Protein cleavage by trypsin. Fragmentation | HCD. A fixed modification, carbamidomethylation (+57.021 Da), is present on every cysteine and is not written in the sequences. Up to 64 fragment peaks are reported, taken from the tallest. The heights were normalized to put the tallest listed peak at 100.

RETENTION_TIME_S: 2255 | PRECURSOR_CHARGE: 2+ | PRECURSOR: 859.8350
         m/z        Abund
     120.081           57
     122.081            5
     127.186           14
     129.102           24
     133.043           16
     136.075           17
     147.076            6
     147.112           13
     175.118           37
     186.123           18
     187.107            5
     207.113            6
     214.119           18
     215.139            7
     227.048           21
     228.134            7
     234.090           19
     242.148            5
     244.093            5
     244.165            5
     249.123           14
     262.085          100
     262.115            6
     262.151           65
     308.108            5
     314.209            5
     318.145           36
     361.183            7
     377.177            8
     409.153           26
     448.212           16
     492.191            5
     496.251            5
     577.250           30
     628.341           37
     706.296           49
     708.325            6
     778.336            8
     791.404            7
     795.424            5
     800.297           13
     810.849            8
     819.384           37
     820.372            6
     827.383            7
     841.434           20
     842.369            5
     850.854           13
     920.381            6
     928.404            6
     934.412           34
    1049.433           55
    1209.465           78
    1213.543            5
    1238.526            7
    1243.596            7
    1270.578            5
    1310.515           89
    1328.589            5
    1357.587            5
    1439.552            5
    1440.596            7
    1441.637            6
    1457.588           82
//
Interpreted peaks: [(175.118, "y1+"), (262.151, "y2+"), (377.177, "y3+"), (448.212, "y4+"), (577.250, "y5+"), (706.296, "y6+"), (819.384, "y7+"), (934.412, "y8+"), (1049.433, "y9+"), (1209.465, "y10+"), (1310.515, "y11+"), (1457.588, "y12+"), (262.085, "b2+"), (409.153, "b3+"), (800.297, "y13-H2O++"), (492.191, "b4-H2O+"), (234.090, "a2+"), (249.123, "internal-FT"), (308.108, "internal-CF"), (120.081, "F immonium"), (133.043, "C(cam) immonium")]
Best hit: TCFTCDDIEQ(+0.98)ADSR 99%
Chemical formula: C67H103N19O30S2
Intensity explained: 67%
Bonds covered: 12 of 13
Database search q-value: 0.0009
Protein: Stimulator of interferon genes protein 1 (STING1, A0A2B4SJD2)
Position in protein: 228-241
Measured neutral mass: 1717.655 Da
Order taken from the database: T1-C2